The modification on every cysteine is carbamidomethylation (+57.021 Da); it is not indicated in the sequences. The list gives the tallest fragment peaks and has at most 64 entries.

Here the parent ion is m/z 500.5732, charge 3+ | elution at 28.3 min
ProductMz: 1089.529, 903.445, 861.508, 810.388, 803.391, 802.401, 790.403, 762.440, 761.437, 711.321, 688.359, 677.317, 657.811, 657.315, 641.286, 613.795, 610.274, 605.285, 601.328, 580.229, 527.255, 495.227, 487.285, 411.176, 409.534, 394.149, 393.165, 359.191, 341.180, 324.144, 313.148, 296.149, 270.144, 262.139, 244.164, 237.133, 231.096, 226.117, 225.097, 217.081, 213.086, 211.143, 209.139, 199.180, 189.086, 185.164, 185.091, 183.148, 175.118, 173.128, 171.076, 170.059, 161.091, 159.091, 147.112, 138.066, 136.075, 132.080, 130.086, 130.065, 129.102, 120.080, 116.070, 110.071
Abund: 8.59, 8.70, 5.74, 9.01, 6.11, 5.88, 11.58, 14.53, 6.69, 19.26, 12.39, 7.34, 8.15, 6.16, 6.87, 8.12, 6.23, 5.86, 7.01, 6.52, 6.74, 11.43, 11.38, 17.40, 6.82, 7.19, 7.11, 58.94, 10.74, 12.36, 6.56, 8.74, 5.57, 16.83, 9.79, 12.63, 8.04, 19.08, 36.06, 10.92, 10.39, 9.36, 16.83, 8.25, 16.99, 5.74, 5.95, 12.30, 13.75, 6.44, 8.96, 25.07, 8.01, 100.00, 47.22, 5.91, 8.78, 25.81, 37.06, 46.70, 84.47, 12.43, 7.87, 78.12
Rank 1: WSHWTNSNKPDK
Assignment confidence: 0.99
Modified residues: none | Precursor error: +1.6 ppm | Measured neutral mass: 1498.698 Da | Stretches of unproven order: none
Annotation: 159.091 is Imm-W, 129.102 is y1-H2O, 110.071 is Imm-H, 359.191 is y3, 147.112 is y1, 130.086 is y1-NH3, 225.097 is int(SH), 411.176 is b3, 262.139 is y2, 688.359 is y6, 324.144 is int(HW), 487.285 is y4, 341.180 is y3-H2O, 213.086 is int(PD), 296.149 is int(HW-CO), 903.445 is y8, 1089.529 is y9, 657.811 is y11++ isotope, 613.795 is y10++, 393.165 is b3-H2O, 601.328 is y5, 409.534 is y10+++, 657.315 is y11++, 185.091 is int(PD-CO), 802.401 is y7, 605.285 is y10-NH3++

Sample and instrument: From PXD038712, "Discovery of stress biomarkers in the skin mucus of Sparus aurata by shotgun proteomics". Organism of origin: Sparus aurata. Conditions of this sample: material: skin mucus; treatment: hypoxia. Digestion was done with trypsin. The instrument used was Q Exactive.